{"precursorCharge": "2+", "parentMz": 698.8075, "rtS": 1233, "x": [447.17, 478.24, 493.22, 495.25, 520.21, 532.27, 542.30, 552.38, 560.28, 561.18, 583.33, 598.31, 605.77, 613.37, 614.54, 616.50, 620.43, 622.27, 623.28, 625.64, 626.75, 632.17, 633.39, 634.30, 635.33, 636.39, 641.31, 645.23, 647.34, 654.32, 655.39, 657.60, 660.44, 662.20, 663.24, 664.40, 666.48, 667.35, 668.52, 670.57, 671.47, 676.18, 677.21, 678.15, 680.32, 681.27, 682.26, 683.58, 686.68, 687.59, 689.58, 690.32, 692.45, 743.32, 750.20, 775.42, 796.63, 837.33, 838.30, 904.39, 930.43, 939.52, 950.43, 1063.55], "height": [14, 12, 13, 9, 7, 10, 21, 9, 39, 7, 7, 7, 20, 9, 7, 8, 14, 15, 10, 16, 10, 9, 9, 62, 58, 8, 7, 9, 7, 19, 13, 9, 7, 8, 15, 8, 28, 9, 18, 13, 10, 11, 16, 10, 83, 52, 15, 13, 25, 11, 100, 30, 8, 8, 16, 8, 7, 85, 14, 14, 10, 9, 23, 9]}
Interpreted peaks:
- 447.17: b4
- 493.22: y4
- 532.27: a5 or y9²⁺
- 542.30: b5-H2O
- 560.28: b5
- 561.18: b5 13C
- 605.77: y10²⁺
- 622.27: y5
- 647.34: b6
- 663.24: y11²⁺
- 689.58: prec-H2O²⁺
- 750.20: y6
- 775.42: b7
- 837.33: y7
- 838.30: y7 13C
- 904.39: b8
- 950.43: y8
- 1063.55: y9
Assignment: ADM[+15.9949]LISQEGC[+57.0215]EK (almost certain)
Modified residues: oxidation on M3 and carbamidomethylation on C10
Monoisotopic mass: 1395.6010 Da
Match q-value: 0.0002
Specificity: one end was not made by the enzyme

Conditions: The sample: run type: standard; material: synthetic tryptic peptide pool. Instrument: Orbitrap Fusion ETD, CID. MS2 resolution: low (0.5 m/z tolerance). Origin: chemical peptide synthesis.